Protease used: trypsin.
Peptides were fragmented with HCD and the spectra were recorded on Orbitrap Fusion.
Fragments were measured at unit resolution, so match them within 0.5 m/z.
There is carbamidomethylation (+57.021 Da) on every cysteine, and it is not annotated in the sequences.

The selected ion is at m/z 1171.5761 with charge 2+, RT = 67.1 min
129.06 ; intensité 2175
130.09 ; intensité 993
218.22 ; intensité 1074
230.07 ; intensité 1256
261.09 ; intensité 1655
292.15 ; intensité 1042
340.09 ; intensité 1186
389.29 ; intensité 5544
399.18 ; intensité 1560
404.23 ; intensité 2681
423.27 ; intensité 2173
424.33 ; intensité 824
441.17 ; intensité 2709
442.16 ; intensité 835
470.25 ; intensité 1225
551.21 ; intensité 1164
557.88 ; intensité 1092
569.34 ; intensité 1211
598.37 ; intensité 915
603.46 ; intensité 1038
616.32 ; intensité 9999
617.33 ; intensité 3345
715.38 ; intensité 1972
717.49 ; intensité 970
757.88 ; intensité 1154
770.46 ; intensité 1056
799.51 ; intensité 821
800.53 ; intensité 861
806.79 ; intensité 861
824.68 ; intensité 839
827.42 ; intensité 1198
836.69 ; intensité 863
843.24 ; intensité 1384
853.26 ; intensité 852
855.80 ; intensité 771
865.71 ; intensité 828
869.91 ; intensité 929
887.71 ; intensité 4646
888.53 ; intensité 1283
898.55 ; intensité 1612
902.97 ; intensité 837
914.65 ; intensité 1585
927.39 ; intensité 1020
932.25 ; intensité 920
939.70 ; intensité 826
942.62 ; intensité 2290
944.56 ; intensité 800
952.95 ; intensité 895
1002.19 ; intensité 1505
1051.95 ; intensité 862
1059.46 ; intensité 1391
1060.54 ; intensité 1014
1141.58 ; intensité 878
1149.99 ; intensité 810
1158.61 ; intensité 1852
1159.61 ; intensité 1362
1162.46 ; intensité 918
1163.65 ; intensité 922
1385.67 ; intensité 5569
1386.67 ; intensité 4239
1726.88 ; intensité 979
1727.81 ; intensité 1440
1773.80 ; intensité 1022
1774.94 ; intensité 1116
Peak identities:
y_2 +AK	218.22
y_3 +W	404.23
y_5 +PD	616.32
y_6 +V	715.38
y_12	1385.67
y_13^2 +K	757.88
y_15 +PY	1773.80
y_15^2	887.71
y_17^2 +TQ	1002.19
b_3 +(pyro)-QEV	340.09
b_4 +T	441.17
b_5 +Q	569.34
b_10	1141.58
b_15	1726.88
y_1-18	129.06
y_5-18	598.37
y_16-18^2	942.62
b_4-18	423.27
b_5-18	551.21
b_15-17^2	855.80
parent-18^2	1162.46
b_4-18 iso1	424.33
b_4 iso1	442.16
y_5 iso1	617.33
y_12 iso1	1386.67
y_15 iso1	1774.94
Ranked matches: {"(pyro)-QEVTQPYKPSTWAQVPDWAK": "confident"}
Elemental formula: C109H156N26O32
Calculated monoisotopic mass: 2341.1379 Da
Share of listed intensity explained: 55%
Bonds covered: 10 of 19
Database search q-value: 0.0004
Residues whose order the peaks leave open: Q1-V3, P6-Y7, P9-S10, T11-Q14, P16-D17, A19-K20